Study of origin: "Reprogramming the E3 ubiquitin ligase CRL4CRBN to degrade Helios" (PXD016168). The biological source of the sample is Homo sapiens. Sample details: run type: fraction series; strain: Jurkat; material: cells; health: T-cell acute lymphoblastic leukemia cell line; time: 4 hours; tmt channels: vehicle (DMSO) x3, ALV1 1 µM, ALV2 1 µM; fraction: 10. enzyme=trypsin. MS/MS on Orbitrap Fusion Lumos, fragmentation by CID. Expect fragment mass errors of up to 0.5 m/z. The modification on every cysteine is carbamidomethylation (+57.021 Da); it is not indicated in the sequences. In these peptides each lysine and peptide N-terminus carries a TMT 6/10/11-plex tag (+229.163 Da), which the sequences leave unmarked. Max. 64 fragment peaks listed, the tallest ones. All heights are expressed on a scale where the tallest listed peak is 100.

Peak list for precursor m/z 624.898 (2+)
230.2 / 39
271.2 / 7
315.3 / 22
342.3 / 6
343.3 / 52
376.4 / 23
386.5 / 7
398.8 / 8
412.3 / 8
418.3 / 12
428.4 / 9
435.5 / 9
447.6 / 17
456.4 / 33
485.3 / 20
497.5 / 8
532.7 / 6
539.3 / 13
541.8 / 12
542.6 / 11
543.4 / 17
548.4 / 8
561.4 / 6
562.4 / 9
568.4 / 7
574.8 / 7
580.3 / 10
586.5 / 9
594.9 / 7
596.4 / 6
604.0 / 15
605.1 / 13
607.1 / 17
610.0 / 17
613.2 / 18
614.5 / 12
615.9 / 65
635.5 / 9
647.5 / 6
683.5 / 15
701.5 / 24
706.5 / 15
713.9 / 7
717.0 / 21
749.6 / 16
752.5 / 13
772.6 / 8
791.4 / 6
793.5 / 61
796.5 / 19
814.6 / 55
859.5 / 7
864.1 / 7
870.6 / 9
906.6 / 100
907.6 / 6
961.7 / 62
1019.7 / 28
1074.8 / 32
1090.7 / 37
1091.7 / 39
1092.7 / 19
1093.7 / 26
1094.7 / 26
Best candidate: LISASLFLR (confidence 0.99)
Modifications: only the fixed ones | Calculated monoisotopic mass: 1247.7804 Da | Cleavages seen: 8 of 8 | Measured neutral mass: 1247.781 Da
Fragment annotation: 271.2 y2-NH3 | 315.3 a1 | 343.3 b1 | 418.3 y3-NH3 | 428.4 a2 | 456.4 b2 | 543.4 b3 | 548.4 y4 | 586.5 a4 | 596.4 b4-H2O | 614.5 b4 | 615.9 p-H2O^2 | 635.5 y5 | 683.5 b5-H2O | 701.5 b5 | 706.5 y6 | 793.5 y7 | 796.5 b6-H2O | 814.6 b6 | 906.6 y8 | 907.6 y8 M+1 | 961.7 b7 | 1074.8 b8